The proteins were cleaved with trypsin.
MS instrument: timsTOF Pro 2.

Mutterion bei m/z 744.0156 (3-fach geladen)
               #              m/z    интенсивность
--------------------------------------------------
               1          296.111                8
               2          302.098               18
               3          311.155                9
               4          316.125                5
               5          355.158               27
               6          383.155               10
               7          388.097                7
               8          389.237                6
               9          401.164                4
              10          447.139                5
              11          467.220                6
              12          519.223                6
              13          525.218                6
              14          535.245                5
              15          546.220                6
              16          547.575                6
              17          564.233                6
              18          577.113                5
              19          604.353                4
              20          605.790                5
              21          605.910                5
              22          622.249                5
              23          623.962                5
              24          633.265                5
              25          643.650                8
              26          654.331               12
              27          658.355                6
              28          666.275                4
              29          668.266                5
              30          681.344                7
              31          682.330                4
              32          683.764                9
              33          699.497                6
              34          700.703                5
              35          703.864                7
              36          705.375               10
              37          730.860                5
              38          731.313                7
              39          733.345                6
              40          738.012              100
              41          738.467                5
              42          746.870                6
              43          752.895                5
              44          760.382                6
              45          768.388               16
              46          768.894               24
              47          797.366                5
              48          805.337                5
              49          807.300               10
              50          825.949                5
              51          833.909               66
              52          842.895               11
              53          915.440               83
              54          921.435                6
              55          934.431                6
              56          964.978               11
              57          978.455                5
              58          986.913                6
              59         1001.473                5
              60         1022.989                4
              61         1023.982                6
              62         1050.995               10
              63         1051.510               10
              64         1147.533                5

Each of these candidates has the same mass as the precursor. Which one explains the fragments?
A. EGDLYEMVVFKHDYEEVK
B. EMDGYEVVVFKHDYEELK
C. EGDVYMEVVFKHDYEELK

It's C: EGDVYMEVVFKHDYEELK. The b and y ions that match come to 3 for A, 6 for B and 13 for C.

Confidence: 0.99
Peak identities:
302.10 → b3+
383.16 → b4-H2O+
389.24 → y3+
401.16 → b4+
467.22 → y7++
546.22 → b5-H2O+
564.23 → b5+
643.65 → y15+++
654.33 → y10++
681.34 → y5+
703.86 → y11++
738.01 → parent-H2O+++
768.39 → y12++
768.89 → y12++ isotope
833.91 → y13++
915.44 → y14++
964.98 → y15++
1051.00 → y17++